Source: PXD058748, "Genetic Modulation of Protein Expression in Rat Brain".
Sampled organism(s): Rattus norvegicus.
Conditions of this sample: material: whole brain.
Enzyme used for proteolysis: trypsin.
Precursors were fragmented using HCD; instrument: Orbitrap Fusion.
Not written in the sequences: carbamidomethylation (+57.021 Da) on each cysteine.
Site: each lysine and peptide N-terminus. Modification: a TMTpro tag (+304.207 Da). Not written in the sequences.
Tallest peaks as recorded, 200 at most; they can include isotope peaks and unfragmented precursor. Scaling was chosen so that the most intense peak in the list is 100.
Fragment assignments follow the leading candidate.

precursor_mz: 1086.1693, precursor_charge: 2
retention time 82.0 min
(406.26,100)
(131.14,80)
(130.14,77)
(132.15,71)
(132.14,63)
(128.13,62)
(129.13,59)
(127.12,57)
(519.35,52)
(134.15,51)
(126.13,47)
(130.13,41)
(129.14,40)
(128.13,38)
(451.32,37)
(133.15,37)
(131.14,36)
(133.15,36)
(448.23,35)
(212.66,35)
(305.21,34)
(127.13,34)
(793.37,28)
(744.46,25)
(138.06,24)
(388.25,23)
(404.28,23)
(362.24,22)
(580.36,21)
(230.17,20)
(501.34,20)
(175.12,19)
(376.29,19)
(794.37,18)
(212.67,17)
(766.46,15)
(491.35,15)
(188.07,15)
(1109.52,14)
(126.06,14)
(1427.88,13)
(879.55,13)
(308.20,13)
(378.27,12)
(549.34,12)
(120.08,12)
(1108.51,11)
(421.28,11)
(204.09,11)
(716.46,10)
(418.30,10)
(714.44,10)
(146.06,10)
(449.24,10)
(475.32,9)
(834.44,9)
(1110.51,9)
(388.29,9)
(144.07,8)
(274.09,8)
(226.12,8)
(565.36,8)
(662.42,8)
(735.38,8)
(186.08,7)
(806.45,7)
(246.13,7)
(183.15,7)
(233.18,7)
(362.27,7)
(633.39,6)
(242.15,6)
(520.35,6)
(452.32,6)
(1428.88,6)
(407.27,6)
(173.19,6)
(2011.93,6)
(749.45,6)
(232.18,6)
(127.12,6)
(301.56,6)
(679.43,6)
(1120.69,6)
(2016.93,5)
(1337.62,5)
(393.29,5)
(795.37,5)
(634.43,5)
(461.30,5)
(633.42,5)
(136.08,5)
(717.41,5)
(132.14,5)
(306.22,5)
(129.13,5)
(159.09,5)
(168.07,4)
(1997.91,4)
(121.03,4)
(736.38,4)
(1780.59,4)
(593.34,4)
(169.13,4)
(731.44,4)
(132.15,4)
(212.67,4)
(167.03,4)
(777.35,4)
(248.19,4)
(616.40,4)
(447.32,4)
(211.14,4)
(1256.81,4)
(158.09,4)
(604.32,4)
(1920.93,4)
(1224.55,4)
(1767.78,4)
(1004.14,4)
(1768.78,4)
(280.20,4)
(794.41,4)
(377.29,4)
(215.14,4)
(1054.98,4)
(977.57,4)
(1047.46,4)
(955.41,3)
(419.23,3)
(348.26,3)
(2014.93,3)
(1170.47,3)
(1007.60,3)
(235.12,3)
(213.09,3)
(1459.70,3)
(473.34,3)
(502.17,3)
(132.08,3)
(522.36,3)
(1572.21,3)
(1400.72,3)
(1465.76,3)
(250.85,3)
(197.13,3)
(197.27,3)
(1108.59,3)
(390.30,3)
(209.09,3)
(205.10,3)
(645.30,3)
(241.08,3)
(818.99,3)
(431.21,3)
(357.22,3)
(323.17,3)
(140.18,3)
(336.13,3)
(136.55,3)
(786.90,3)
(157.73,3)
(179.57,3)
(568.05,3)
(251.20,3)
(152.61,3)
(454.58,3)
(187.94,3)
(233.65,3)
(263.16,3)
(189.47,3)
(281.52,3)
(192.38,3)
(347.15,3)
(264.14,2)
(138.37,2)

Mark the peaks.
406.26 b1, 131.14 reporter, 130.14 reporter, 132.15 reporter, 132.14 reporter, 128.13 reporter, 129.13 reporter, 127.12 reporter, 519.35 b2, 134.15 reporter, 126.13 reporter, 130.13 reporter, 129.14 reporter, 128.13 reporter, 451.32 y1, 133.15 reporter, 131.14 reporter, 133.15 reporter, 305.21 tag ion, 127.13 reporter, 744.46 b4, 580.36 y2, 501.34 b2-H2O, 766.46 y4, 491.35 a2, 1427.88 y10, 879.55 y5, 308.20 internal-PPI, 378.27 a1, 549.34 internal-PPILQ, 421.28 internal-PPIL, 716.46 a4, 714.44 y10 2+, 662.42 internal-PPILQL, 520.35 b2 13C, 452.32 y1 13C, 1428.88 y10 13C, 407.27 b1 13C, 127.12 reporter, 679.43 y3, 1120.69 y7, 132.14 reporter, 306.22 tag ion 13C, 129.13 reporter, 132.15 reporter, 616.40 b3, 1007.60 y6, 323.17 internal-PQP

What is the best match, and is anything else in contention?
TIPQPPILQLSVEK
Match confidence: 99%
Next best: none found
Probably mixed in: VGCNVLDTVDMVDCLR, charge 2, m/z 1085.53; its peaks: 175.12 y1, 448.23 y3, 461.30 b2, 735.38 b4, 793.37 y6, 834.44 b5, 1108.51 y9